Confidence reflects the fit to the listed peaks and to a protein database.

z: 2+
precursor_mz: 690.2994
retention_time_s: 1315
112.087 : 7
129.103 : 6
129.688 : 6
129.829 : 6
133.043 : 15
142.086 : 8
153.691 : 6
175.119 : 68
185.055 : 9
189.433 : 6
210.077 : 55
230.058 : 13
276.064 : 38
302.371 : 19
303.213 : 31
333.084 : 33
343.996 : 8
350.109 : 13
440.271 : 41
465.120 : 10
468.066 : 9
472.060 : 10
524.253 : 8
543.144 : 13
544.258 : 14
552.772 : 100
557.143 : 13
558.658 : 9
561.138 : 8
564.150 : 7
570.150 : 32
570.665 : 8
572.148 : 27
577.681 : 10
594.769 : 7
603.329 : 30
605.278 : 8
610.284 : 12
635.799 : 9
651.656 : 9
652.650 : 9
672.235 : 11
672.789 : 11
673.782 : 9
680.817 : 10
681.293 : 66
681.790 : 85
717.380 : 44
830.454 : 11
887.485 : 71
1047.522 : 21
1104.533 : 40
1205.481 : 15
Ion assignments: 112.087 is immonium R-17 | 133.043 is a1 | 175.119 is y1 | 276.064 is b2 | 303.213 is y2 | 333.084 is b3 | 440.271 is y3 | 524.253 is y8^2 | 544.258 is y9-17^2 | 552.772 is y9^2 | 603.329 is y4 | 610.284 is y10^2 | 681.293 is precursor-18^2 | 681.790 is precursor-17^2 | 717.380 is y5 | 830.454 is y6 | 887.485 is y7 | 1047.522 is y8 | 1104.533 is y9 | 1205.481 is b10
Shortlist:
1. C(+57.02)DGC(+57.02)GLNYHKR (confidence 99%)
Modifications: carbamidomethylation on C1 and carbamidomethylation on C4 | Formula: C55H86N20O18S2 | Explained intensity: 66% | Cleavages seen: 10 of 10 | Protein's organism: Homo sapiens | Order not fixed by the main ion series: none

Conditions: Derived from Homo sapiens. Conditions of this sample: material: cultured breast cancer cells. Enzymatic digestion was performed using trypsin. The fragments were produced by HCD.